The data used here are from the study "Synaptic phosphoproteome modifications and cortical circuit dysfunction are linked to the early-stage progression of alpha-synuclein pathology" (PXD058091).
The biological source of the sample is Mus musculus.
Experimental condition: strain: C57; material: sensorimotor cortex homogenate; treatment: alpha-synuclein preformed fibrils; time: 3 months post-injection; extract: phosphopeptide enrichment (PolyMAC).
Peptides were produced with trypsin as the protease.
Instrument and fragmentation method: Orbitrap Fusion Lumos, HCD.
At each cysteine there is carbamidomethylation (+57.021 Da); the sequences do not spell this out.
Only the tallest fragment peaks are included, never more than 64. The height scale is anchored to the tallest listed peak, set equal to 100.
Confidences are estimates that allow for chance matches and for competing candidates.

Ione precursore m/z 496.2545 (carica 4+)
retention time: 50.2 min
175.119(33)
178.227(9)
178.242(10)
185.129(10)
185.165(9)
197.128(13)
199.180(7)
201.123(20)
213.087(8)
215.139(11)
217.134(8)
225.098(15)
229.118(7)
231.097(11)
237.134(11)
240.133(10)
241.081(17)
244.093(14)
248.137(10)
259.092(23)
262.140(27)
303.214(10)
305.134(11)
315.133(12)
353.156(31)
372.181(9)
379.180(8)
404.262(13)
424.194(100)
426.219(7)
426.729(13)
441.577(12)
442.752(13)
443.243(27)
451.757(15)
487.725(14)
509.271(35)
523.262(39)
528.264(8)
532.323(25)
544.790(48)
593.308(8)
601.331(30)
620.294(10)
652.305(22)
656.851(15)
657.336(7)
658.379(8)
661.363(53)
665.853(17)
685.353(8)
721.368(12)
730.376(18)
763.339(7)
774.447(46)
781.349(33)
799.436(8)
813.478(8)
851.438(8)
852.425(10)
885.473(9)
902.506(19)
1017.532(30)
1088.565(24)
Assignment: HSQAVEELADQLEQTKR
Estimated probability: 0.99
Alternatives: -
Monoisotopic mass: 1980.9865 Da
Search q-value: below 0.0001
From protein: Myosin-9 (Myh9, Q8VDD5)
Residues: 1194-1210
Precursor neutral mass: 1980.989 Da
Assigned peaks:
  424.194 b(4)
  661.363 y(5)
  544.790 y(9)^2+
  774.447 y(6)
  523.262 b(5)
  509.271 y(8)^2+
  175.119 y(1)
  781.349 b(7)
  353.156 b(3)
  601.331 y(10)^2+
  1017.532 y(8)
  443.243 y(7)-17^2+
  532.323 y(4)
  1088.565 y(9)
  259.092 int. EE
  652.305 b(6)
  201.123 int. VE-28
  902.506 y(7)
  730.376 y(12)^2+
  241.081 int. EE-18
  665.853 y(11)^2+
  451.757 y(7)^2+
  656.851 y(11)-18^2+
  225.098 b(2)
  244.093 int. DQ
  442.752 y(7)-18^2+
  404.262 y(3)
  315.133 int. ADQ
  721.368 y(12)-18^2+
  231.097 int. EE-28
  185.129 int. LA
  303.214 y(2)
  885.473 y(7)-17
  657.336 y(11)-17^2+
  229.118 int. VE
  763.339 b(7)-18